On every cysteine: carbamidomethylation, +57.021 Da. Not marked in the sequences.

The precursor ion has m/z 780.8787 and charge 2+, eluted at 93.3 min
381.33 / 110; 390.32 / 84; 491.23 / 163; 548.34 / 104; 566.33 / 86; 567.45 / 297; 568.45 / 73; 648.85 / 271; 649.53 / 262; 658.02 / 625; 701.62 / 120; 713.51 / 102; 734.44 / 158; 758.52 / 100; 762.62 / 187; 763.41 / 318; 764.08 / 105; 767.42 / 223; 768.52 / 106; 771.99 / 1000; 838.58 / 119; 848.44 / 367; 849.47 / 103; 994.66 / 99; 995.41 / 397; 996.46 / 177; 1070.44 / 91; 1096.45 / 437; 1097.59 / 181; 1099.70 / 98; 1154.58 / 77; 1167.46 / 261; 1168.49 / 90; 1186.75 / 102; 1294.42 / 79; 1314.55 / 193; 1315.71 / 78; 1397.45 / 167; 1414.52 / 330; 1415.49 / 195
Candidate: FVFATFNNETGWK [near certain, 99%]
Modified residues: none
Monoisotopic mass: 1559.7409 Da
Bonds covered: 9 of 12
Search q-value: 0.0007
Protein match: Choline transporter (HNM1, P19807)
Location: 241-253
Species: Saccharomyces cerevisiae
Precursor neutral mass: 1559.743 Da
Explained peaks:
390.32  y3
491.23  y4
548.34  b5-H2O
566.33  b5
648.85  y11-H2O++
658.02  y11++
734.44  y6
771.99  precursor-H2O++
848.44  y7
849.47  y7 iso1
995.41  y8
996.46  y8 iso1
1070.44  b9
1096.45  y9
1097.59  y9 iso1
1154.58  b10-NH3
1167.46  y10
1168.49  y10 iso1
1314.55  y11
1315.71  y11 iso1
1414.52  b12
1415.49  b12 iso1

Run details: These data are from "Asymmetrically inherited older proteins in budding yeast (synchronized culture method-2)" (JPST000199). This one is from Saccharomyces cerevisiae. The study seeks yeast proteins whose older copies are preferentially retained by mother cells at division, which may contribute to replicative aging. Virgin G1 cells were grown through one synchronized cycle while newly synthesized proteins were labelled with stable-isotope amino acids; mother and daughter cells were then separated and their proteomes analysed in three datasets, each fractionated. Recorded for this sample: run type: fraction series; material: daughter cells; time: one synchronized cell cycle from virgin G1 cells; fraction: 10. Protease used: trypsin. Instrument used: LTQ Orbitrap. Fragment m/z values are accurate only to about 0.5.